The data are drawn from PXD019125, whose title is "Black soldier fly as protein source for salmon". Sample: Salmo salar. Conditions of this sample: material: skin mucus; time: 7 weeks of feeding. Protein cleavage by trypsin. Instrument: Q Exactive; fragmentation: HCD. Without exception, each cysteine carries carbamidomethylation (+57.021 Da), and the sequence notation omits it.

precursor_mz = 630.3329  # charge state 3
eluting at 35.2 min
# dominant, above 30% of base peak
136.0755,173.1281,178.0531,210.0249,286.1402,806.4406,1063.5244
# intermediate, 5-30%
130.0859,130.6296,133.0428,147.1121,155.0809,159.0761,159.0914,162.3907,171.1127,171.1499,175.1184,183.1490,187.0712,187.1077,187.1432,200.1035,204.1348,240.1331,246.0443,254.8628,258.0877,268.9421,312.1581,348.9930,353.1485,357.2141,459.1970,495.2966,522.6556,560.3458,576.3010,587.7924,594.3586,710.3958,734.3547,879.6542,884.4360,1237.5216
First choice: LGDVISIQPCPDVKYGK (99%)
Formula: C84H137N21O26S
Explained intensity: 36%
Neutral mass: 1887.977 Da
Assigned peaks:
- y1, 147.1121
- y2, 204.1348
- y4, 495.2966
- y5, 594.3586
- y7, 806.4406
- y9, 1063.5244
- b2, 171.1127
- b3, 286.1402
- y1-17, 130.0859
- y2-17, 187.1077
- PDV internal, 312.1581
- imm. C(cam), 133.0428
- imm. Y, 136.0755